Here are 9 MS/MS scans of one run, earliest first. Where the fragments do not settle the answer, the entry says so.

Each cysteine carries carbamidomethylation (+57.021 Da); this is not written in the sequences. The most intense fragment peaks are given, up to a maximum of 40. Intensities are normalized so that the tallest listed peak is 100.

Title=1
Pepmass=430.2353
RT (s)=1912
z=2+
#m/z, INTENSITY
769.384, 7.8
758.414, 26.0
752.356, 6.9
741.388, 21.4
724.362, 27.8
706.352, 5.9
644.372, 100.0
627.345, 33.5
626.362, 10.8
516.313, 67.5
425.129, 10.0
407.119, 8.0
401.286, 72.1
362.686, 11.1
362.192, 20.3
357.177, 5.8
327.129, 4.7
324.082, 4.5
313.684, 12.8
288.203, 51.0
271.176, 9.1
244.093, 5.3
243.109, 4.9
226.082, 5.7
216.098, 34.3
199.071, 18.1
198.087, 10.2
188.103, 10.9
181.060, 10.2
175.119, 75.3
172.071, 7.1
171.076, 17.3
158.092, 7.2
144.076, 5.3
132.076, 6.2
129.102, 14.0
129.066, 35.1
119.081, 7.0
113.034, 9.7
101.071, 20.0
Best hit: TNQDLLR
Chance of being right: 0.99
Theoretical neutral mass: 858.4559 Da | Mass error: +0.1 ppm
Interpreted peaks:
y(1)	175.119
y(2)	288.203
y(3)	401.286
y(4)	516.313
y(5)	644.372
y(6)	758.414
b(2)	216.098
y(1)-17	158.092
y(2)-17	271.176
y(5)-18	626.362
y(5)-17	627.345
y(5)-18^2+	313.684
y(6)-17	741.388
b(2)-18	198.087
b(2)-17	199.071
b(3)-17	327.129
a(2)	188.103
int NQ	243.109
int QD	244.093
int QDL	357.177
imm Q	101.071

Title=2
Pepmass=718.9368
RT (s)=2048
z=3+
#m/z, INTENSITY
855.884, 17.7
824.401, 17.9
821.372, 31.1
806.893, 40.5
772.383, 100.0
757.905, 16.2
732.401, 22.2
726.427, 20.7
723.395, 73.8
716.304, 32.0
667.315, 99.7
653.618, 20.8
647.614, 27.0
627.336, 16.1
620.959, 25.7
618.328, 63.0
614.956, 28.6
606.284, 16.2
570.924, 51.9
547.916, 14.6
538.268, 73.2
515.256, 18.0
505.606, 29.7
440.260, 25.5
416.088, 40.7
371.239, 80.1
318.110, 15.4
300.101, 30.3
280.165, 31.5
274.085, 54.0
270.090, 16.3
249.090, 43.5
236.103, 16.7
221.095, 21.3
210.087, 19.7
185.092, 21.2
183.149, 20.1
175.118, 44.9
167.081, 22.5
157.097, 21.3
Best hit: M[Oxidation]TS[Phospho]PIGS[Phospho]GS[Phospho]EKSAKS[Phospho]PVR
Chance of being right: 0.85
Theoretical neutral mass: 2153.7908 Da | Mass error: -1.0 ppm
Interpreted peaks:
y(1)	175.118
y(3)	371.239
y(7)	824.401
b(2)	249.090
b(3)	416.088
y(4)-98	440.260
y(7)-98	726.427
y(13)-98^2+	716.304
y(15)-98^2+	821.372
b(2)-64	185.092
b(3)-98	318.110
a(2)	221.095

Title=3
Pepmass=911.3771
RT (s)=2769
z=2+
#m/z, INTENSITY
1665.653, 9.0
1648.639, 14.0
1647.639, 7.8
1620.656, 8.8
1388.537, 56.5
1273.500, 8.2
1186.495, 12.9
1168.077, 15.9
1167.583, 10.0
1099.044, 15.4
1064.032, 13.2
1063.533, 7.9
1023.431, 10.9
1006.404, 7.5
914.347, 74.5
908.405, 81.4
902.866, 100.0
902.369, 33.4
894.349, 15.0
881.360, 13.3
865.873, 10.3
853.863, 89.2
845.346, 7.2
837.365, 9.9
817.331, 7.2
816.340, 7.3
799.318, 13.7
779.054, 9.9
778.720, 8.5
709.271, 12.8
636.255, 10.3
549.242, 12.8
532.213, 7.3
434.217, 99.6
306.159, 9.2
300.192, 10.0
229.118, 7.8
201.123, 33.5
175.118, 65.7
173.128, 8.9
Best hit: DIQQEYDAKCDQMR with a sodium ion in place of a proton (+21.982 Da) (unlocalised)
Chance of being right: 0.90
Interpreted peaks:
y(1)	175.118
y(2)	306.159
y(3)	434.217
y(4)	549.242
y(5)	709.271
y(6)	837.365
y(7)	908.405
y(8)	1023.431
y(9)	1186.495
y(13)^2+	853.863
b(2)	229.118
b(5)	636.255
b(6)	799.318
b(7)	914.347
b(10)	1273.500
b(11)	1388.537
b(13)	1647.639
y(4)-17	532.213
y(8)-17	1006.404
y(13)-17^2+	845.346
a(2)	201.123
parent-18^2+	902.369
parent-17^2+	902.866
b(13) iso1	1648.639

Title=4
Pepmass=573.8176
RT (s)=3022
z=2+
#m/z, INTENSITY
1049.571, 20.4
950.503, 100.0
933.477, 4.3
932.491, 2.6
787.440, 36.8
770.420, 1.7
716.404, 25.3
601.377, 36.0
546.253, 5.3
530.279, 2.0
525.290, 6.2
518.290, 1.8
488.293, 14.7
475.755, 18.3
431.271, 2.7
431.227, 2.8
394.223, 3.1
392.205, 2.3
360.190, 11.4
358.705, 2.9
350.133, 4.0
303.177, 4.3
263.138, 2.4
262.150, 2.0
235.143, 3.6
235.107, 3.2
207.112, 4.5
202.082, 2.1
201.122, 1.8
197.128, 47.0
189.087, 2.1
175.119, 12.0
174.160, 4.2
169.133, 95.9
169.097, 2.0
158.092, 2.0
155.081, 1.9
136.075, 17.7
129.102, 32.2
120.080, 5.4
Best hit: PVYADLGKGAR
Chance of being right: 0.99
Theoretical neutral mass: 1145.6193 Da | Mass error: +1.2 ppm
Interpreted peaks:
y(1)	175.119
y(3)	303.177
y(4)	431.271
y(5)	488.293
y(6)	601.377
y(7)	716.404
y(7)^2+	358.705
y(8)	787.440
y(8)^2+	394.223
y(9)	950.503
y(9)^2+	475.755
y(10)	1049.571
y(10)^2+	525.290
b(2)	197.128
b(3)	360.190
b(4)	431.227
b(5)	546.253
y(1)-17	158.092
y(8)-17	770.420
y(9)-18	932.491
y(9)-17	933.477
a(2)	169.133
int YA-28	207.112
int YA	235.107
int VY-28	235.143
int VY	263.138
int YAD	350.133
imm Y	136.075

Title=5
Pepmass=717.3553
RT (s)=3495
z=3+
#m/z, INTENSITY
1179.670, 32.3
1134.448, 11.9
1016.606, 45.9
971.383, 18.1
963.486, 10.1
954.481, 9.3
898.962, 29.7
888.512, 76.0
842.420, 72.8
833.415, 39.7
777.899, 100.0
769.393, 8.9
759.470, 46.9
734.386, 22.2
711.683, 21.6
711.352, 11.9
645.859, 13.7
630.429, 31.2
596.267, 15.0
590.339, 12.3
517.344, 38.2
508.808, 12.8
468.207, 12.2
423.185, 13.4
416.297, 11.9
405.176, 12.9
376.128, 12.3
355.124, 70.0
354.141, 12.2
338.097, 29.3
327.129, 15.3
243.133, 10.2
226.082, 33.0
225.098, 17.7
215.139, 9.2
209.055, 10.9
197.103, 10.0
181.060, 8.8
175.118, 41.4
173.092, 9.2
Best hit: QNELE[Dehydrated]SCQYKEEITKLR
Chance of being right: 0.50
Also possible: QNE[Dehydrated]LESCQYKEEITKLR - 0.40
The peaks do not settle the modification site.
Interpreted peaks for the first candidate:
y(1)	175.118
y(3)	416.297
y(4)	517.344
y(5)	630.429
y(6)	759.470
y(7)	888.512
y(8)	1016.606
y(8)^2+	508.808
y(9)	1179.670
y(9)^2+	590.339
y(11)^2+	734.386
y(12)^2+	777.899
y(13)^2+	833.415
y(15)^2+	954.481
b(5)	596.267
b(8)	971.383
b(9)	1134.448
y(10)-17^2+	645.859
y(12)-17^2+	769.393
b(2)-18	225.098
b(2)-17	226.082
b(3)-18	354.141
b(3)-17	355.124
b(4)-17	468.207
parent-18^3+	711.352
parent-17^3+	711.683
int IT	215.139
int EL	243.133
int SCQ	376.128

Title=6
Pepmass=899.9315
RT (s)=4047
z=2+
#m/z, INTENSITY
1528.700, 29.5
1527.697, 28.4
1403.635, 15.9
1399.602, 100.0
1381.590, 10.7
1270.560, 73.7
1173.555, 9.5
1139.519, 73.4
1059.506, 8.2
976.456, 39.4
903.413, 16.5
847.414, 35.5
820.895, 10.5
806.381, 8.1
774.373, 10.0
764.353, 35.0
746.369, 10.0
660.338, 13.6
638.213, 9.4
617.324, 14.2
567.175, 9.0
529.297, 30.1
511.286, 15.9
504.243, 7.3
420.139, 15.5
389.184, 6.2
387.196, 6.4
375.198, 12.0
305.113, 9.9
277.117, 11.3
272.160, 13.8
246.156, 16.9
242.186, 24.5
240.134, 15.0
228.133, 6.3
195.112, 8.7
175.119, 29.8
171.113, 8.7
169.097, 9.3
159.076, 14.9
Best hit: SAIKEMYETELEEAR
Chance of being right: 0.99
Theoretical neutral mass: 1797.8455 Da | Mass error: +1.6 ppm
Interpreted peaks:
y(1)	175.119
y(2)	246.156
y(3)	375.198
y(4)	504.243
y(5)	617.324
y(6)	746.369
y(7)	847.414
y(8)	976.456
y(9)	1139.519
y(10)	1270.560
y(11)	1399.602
y(12)	1527.697
y(12)^2+	764.353
y(13)^2+	820.895
b(2)	159.076
b(3)	272.160
b(5)	529.297
b(6)	660.338
y(11)-18	1381.590
b(5)-18	511.286
b(7)-17	806.381
int IK	242.186
int KEM	389.184
y(12) iso1	1528.700

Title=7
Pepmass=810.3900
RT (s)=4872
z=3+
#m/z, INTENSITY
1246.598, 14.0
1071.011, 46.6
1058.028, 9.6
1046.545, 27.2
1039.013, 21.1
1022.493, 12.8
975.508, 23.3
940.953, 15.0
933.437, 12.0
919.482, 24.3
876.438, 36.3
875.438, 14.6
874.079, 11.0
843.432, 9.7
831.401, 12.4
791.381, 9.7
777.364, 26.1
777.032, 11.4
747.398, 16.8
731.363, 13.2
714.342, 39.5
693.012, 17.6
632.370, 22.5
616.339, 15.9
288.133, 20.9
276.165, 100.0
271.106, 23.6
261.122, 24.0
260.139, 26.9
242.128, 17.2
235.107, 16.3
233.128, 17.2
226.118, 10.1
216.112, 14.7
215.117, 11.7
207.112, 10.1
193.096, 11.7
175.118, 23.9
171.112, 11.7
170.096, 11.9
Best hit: WTPYMKDIM[Oxidation]EAAVEDKLDTR picked at isotope +1
Chance of being right: 0.95
Theoretical neutral mass: 2427.1450 Da
Interpreted peaks:
y(1)	175.118
y(2)	276.165
y(5)	632.370
y(6)	747.398
y(7)	876.438
y(8)	975.508
y(9)	1046.545
y(15)^2+	875.438
y(16)^2+	940.953
y(17)^2+	1022.493
y(18)^2+	1071.011
y(18)^3+	714.342
b(2)	288.133
y(15)-64^2+	843.432
y(18)-64^2+	1039.013
a(2)	260.139
int AV	171.112
int PY-28	233.128
int PY	261.122

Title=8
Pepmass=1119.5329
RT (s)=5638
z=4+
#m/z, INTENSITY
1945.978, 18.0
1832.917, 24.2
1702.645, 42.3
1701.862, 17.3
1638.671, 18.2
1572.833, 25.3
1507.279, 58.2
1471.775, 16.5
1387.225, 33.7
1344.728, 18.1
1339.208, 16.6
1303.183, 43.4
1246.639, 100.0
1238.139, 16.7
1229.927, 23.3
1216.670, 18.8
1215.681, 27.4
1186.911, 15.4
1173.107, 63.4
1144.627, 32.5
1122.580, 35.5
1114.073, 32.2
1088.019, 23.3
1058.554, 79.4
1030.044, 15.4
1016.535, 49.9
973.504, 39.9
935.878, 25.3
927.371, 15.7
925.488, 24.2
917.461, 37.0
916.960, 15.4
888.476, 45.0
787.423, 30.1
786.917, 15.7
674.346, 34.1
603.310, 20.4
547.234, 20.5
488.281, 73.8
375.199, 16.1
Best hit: TTTNEELEDM[Oxidation]LESGNPAIFTQGIIMETQQAKQTLADIEAR plus a sodium ion in place of a proton (+21.982 Da), site not determined
Chance of being right: 0.90
Interpreted peaks:
y(3)	375.199
y(4)	488.281
y(5)	603.310
y(6)	674.346
y(7)	787.423
y(8)	888.476
y(9)	1016.535
y(10)	1144.627
y(11)	1215.681
y(13)	1471.775
y(14)	1572.833
y(14)^2+	786.917
y(15)	1701.862
y(16)	1832.917
y(16)^2+	916.960
y(17)	1945.978
y(17)^2+	973.504
y(18)^2+	1030.044
y(19)^2+	1058.554
y(20)^2+	1122.580
y(21)^2+	1173.107
y(22)^2+	1246.639
y(23)^2+	1303.183
y(25)^2+	1387.225
b(5)	547.234
b(15)	1702.645
y(20)-17^2+	1114.073
y(22)-17^2+	1238.139
y(28)-18^2+	1507.279
b(15)-64	1638.671

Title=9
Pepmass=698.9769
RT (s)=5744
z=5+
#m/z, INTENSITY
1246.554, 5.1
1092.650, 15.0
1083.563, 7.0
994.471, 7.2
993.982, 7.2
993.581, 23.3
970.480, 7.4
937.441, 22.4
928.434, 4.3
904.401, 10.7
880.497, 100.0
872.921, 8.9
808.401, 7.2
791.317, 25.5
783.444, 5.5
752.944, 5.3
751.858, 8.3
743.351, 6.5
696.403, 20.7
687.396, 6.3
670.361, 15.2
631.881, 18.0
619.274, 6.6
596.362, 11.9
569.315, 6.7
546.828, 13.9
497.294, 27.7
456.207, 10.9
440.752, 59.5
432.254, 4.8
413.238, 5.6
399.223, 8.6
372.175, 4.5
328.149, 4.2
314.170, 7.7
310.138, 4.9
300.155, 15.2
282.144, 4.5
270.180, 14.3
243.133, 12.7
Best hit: TSMSSKIIGINGDFFANMVVDAVLAIKYTDIR picked at isotope +1
Chance of being right: 0.25
Also possible: TSMSSKIIGIN[Deamidated]GDFFANMVVDAVLAIKYTDIR - 0.15
A deamidated peptide is hard to tell from a heavier isotope of the unmodified one.
Interpreted peaks for the first candidate:
y(9)	1092.650
y(9)^2+	546.828
y(10)^2+	596.362
y(11)^2+	631.881

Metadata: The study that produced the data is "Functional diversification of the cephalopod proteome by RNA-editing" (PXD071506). The study covers Homo sapiens and Doryteuthis pealeii. Digest: trypsin. MS instrument: Orbitrap Exploris 480 | fragmentation: HCD.